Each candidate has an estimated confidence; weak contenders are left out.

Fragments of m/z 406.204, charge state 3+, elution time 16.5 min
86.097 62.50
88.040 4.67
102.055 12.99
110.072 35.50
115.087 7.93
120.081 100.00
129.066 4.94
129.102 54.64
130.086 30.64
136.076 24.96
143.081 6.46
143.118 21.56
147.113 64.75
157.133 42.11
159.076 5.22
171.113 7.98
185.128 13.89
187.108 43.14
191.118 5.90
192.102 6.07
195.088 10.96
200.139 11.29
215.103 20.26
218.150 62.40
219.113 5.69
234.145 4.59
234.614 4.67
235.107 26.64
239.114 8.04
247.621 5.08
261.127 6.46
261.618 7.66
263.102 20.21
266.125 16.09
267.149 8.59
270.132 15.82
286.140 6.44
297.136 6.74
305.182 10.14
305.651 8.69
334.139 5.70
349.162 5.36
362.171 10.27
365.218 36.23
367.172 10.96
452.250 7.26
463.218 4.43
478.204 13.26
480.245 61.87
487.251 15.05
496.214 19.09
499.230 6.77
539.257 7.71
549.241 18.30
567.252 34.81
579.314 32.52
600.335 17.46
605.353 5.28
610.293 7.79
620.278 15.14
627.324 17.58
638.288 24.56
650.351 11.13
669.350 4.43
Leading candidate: AGHTEAAVDFAK
Certainty: 99%
Other possibilities: none
Theoretical neutral mass: 1215.5884 Da
Share of listed intensity explained: 75%
Bonds covered: 10 of 11
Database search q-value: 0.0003
Residues the ladder does not order: A1-G2
Peaks accounted for: [(88.040, "Imm-D"), (102.055, "Imm-E"), (110.072, "Imm-H"), (115.087, "internal AA-CO"), (120.081, "Imm-F"), (129.066, "b2"), (129.102, "y1-H2O"), (130.086, "y1-NH3"), (143.081, "internal AA"), (143.118, "internal AV-CO"), (147.113, "y1"), (171.113, "internal AV"), (187.108, "internal VD-CO"), (191.118, "internal FA-CO"), (195.088, "internal GH"), (200.139, "y2-H2O"), (215.103, "internal VD"), (218.150, "y2"), (219.113, "internal FA"), (235.107, "internal DF-CO"), (239.114, "internal HT"), (263.102, "internal DF"), (266.125, "b3"), (286.140, "internal AVD"), (334.139, "internal DFA"), (349.162, "b4-H2O"), (362.171, "internal VDF"), (365.218, "y3"), (367.172, "b4"), (463.218, "y4-NH3"), (478.204, "b5-H2O"), (480.245, "y4"), (496.214, "b5"), (539.257, "a6"), (549.241, "b6-H2O"), (567.252, "b6"), (579.314, "y5"), (610.293, "a7"), (620.278, "b7-H2O"), (638.288, "b7"), (650.351, "y6")]

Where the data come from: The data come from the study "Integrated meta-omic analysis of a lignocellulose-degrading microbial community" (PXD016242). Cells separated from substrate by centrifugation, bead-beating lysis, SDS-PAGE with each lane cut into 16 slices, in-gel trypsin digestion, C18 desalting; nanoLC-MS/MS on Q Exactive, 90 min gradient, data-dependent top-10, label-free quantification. Experimental condition: organism: SEM1b microbial consortium (Ruminiclostridium thermocellum, Coprothermobacter proteolyticus, Methanothermobacter thermautotrophicus and others); material: cells from culture; medium: spruce cellulose medium; time: 23 h. Digestion protease: trypsin. The spectra come from Q Exactive, and fragmentation was by HCD.